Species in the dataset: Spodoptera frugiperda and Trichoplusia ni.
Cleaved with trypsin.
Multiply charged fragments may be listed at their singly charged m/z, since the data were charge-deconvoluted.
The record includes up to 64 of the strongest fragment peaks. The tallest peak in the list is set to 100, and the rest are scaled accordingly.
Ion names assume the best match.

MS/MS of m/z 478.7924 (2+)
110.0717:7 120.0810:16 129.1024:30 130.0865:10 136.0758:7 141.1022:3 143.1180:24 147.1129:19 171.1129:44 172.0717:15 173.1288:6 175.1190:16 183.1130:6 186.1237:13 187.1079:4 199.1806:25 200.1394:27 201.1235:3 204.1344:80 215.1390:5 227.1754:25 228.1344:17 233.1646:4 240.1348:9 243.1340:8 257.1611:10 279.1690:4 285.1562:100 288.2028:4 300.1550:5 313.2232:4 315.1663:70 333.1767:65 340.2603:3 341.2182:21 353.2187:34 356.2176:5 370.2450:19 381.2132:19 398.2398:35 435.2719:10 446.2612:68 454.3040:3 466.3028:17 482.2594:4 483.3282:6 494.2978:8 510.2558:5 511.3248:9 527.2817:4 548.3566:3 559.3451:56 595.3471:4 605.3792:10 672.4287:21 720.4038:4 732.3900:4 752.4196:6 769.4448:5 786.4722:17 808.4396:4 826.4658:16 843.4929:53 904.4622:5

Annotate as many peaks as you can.
mz,ion
147.11,y1
204.13,y2
333.18,y3
446.26,y4
559.35,y5
672.43,y6
786.47,y7
843.49,y8
171.11,b2
285.16,b3
398.24,b4
511.32,b5
129.10,y1-18
130.09,y1-17
186.12,y2-18
187.11,y2-17
315.17,y3-18
769.44,y7-17
826.47,y8-17
381.21,b4-17
494.30,b5-17
143.12,a2
257.16,a3
370.25,a4
483.33,a5
172.07,GN internal
199.18,LL-28 internal
200.14,NL-28 internal
215.14,IE-28 internal
227.18,LL internal
228.13,NL internal
243.13,IE internal
300.16,IEG internal
340.26,LLI internal
341.22,NLL internal
356.22,LIE internal
454.30,NLLI internal

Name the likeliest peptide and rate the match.
LGNLLIEGK (confident, 99%)

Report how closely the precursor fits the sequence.
Referenced to the computed m/z of 478.7924, the error is 0.0 ppm.

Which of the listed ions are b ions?
b2, b3, b4 and b5.

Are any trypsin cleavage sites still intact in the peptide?
It has none.